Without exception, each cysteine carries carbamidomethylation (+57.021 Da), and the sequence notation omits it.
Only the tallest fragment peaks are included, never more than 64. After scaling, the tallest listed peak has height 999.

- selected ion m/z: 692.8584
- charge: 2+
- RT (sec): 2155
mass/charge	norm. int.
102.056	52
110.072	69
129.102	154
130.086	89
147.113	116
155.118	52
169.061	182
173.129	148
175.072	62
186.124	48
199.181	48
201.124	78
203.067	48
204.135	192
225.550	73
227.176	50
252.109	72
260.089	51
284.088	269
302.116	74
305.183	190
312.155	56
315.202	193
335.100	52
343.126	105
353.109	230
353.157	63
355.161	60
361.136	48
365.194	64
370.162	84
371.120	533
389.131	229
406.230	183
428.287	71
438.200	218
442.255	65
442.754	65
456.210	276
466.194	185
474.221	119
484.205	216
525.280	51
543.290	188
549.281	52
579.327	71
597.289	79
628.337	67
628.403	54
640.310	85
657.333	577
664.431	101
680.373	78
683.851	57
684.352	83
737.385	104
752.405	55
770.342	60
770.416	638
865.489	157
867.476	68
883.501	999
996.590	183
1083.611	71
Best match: EGDSILINHTTGK
How sure: confident, 99%
Mods: none; Precursor mass error: +2.0 ppm; Explained intensity: 73%; Bonds covered: 11 of 12; Order not shown by the fragments: G2-D3
Fragment annotation:
- 147.113: y1 +K
- 204.135: y2 +G
- 305.183: y3 +T
- 406.230: y4 +T
- 543.290: y5 +H
- 657.333: y6 +N
- 770.416: y7 +I
- 883.501: y8 +L
- 442.255: y8(2+)
- 996.590: y9 +I
- 1083.611: y10 +S
- 628.337: y12(2+) +GD
- 389.131: b4
- 129.102: y1-H2O
- 130.086: y1-NH3
- 186.124: y2-H2O
- 525.280: y5-H2O
- 640.310: y6-NH3
- 752.405: y7-H2O
- 865.489: y8-H2O
- 169.061: b2-H2O
- 284.088: b3-H2O
- 371.120: b4-H2O
- 484.205: b5-H2O
- 597.289: b6-H2O
- 102.056: a1
- 361.136: a4
- 683.851: precursor-H2O(2+)
- 684.352: precursor-NH3(2+)
- 173.129: internal SI-CO
- 175.072: internal DS-CO
- 199.181: internal IL-CO
- 201.124: internal SI
- 203.067: internal DS
- 227.176: internal IL
- 252.109: internal NH
- 260.089: internal GDS
- 353.157: internal NHT
- 365.194: internal INH
- 110.072: Imm-H
- 442.754: y8(2+)+i

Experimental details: Experimental condition: organism: Arabidopsis thaliana; strain: Col-0; material: purified chloroplasts from rosette leaves; time: about 9 weeks after sowing; medium: potting mix, short day (10 h light); extract: PreOmics iST lysis, S-trap tryptic digest. The proteins underwent trypsin digestion. These are HCD spectra acquired on Q Exactive HF.